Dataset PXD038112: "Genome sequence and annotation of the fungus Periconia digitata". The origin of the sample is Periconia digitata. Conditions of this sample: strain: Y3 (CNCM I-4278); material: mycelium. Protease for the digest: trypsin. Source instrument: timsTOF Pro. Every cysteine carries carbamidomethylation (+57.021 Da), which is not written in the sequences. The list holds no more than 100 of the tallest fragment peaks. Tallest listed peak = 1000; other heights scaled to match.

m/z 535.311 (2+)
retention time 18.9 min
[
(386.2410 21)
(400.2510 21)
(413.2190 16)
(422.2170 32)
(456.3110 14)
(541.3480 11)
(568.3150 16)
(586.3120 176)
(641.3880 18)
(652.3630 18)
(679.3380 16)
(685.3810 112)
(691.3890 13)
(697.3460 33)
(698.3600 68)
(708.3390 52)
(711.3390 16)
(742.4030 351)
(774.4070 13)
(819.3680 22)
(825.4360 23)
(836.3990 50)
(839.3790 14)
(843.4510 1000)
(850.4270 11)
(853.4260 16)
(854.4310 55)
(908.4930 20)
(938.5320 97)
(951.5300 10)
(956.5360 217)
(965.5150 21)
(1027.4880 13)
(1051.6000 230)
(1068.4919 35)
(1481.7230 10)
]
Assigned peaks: [(400.2510, "y4"), (586.3120, "y6"), (685.3810, "y7"), (742.4030, "y8"), (843.4510, "y9"), (956.5360, "y10"), (825.4360, "y9-H2O"), (413.2190, "y9-H2O^2"), (938.5320, "y10-H2O"), (652.3630, "b7-H2O")]
Potential peptides:
#1 ILTGVGEGPVK [confident, 99%]
Monoisotopic mass: 1068.6179 Da
Bonds covered: 6 of 10
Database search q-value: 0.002
From protein: Diphosphomevalonate decarboxylase (PDIGIT_LOCUS11782, A0A9W4UPK1)
Location: 372-382
Species: Periconia digitata
Order not fixed by the main ion series: G6-E7, G8-K11